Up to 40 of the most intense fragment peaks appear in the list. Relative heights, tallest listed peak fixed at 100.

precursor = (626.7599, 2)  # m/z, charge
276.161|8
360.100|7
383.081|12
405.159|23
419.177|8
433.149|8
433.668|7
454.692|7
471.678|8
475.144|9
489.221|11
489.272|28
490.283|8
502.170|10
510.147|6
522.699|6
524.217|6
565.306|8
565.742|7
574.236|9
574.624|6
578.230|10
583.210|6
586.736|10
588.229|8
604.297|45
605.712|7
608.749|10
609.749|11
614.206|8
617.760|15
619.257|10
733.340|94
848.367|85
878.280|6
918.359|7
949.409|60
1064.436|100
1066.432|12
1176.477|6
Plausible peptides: {"STDTDEDNVTR": "very high"}
Modified residues: none
Formula: C47H77N15O25
Precursor mass error: -13.0 ppm
Cleavages seen: 8 of 10
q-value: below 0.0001
Measured neutral mass: 1251.505 Da
Annotation: y2 (276.16), y4 (489.27), y5 (604.30), y6 (733.34), y7 (848.37), y8 (949.41), y9 (1064.44), b4 (405.16), b8 (878.28), y10-H2O(2+) (574.24), b5-H2O (502.17), prec-H2O(2+) (617.76), int DED (360.10), int TDTD (433.15)

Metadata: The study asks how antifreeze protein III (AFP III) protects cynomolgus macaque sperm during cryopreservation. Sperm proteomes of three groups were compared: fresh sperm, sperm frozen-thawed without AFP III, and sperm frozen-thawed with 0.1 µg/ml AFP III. The sample: organism: Macaca fascicularis; material: sperm. The digestion used trypsin. The instrument was timsTOF Pro.